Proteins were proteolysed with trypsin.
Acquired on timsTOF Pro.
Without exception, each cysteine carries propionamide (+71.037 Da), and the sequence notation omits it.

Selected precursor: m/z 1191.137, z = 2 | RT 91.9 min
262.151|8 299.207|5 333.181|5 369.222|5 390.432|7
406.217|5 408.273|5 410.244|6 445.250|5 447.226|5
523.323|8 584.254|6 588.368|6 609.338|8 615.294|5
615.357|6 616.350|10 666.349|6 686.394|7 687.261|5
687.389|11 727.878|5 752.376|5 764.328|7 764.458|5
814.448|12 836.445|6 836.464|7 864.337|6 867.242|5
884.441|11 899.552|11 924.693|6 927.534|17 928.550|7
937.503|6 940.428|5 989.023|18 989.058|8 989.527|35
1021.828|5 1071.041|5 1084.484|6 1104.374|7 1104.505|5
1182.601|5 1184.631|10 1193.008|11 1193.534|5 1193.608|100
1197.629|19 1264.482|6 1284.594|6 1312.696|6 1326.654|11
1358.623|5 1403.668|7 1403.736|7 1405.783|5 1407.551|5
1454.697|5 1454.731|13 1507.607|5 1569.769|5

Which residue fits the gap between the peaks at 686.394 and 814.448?
Subtraction gives 128.054, which matches the residue mass of glutamine (Q) (128.059).

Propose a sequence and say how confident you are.
AGIYPIAQIQEPYTAVGYLASR
Probability: 0.99
Other contenders: none in contention

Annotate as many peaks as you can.
262.151: y2
523.323: int PIAQI
609.338: y5
615.357: b6
666.349: y6
686.394: b7
727.878: y13++
814.448: b8
836.464: y8
927.534: b9
937.503: y9
989.023: y18++
989.527: y18++ 13C
1182.601: parent-NH3++
1184.631: b11
1197.629: y11
1326.654: y12
1454.731: y13

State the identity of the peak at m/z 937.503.
That peak, m/z 937.503, is y9: the last 9 residues (TAVGYLASR), charge 1+.

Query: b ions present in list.
b6, b7, b8, b9 and b11.

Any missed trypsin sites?
None.

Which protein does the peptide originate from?
Guanine nucleotide-binding protein-like 1 (GNL1, P36915), residues 429 to 450.